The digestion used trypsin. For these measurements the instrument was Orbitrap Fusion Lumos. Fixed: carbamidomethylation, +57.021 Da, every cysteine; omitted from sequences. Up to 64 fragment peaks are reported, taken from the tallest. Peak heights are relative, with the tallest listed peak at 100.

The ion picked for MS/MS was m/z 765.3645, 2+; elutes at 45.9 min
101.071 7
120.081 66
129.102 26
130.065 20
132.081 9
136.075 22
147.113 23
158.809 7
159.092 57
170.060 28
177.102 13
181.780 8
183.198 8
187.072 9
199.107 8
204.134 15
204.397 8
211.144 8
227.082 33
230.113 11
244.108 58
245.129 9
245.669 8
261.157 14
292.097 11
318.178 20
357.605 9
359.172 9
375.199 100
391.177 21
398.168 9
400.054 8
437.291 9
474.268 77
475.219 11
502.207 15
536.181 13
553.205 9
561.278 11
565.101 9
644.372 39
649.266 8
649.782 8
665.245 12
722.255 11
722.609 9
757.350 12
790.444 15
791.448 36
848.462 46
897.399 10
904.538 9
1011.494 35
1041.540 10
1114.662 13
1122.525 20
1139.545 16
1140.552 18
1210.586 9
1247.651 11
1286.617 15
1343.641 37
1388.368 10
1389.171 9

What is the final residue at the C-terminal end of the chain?
Lysine, written K.

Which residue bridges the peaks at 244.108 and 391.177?
The spacing of 147.069 matches phenylalanine (F), whose residue mass is 147.068.

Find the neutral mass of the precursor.
The m/z less the proton mass (1.00728), all multiplied by 2, is 1528.714 Da.

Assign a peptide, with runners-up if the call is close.
* WGFQM[Dioxidation]GFGIVGGGGK	0.90

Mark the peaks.
mz,ion
147.113,y1
204.134,y2
261.157,y3
318.178,y4
375.199,y5
474.268,y6
644.372,y8
791.448,y9
848.462,y10
1011.494,y11
1139.545,y12
1286.617,y13
1343.641,y14
244.108,b2
391.177,b3
129.102,y1-H2O
1122.525,y12-NH3
502.207,b4-NH3
665.245,b5-NH3
722.255,b6-NH3
292.097,int QM[Dioxidation]
101.071,immonium Q
120.081,immonium F
159.092,immonium W
1140.552,y12 13C

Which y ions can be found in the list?
y1, y2, y3, y4, y5, y6, y8, y9, y10, y11, y12, y13 and y14.

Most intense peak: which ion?
mz=375.199; ion=y5; description=the last 5 residues (GGGGK), charge 1+

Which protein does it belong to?
Outer membrane protein beta-barrel domain-containing protein (CLI71_05805, A0A2A6EFG0), residues 130 to 144; the same sequence is also encoded elsewhere (other genes: 13).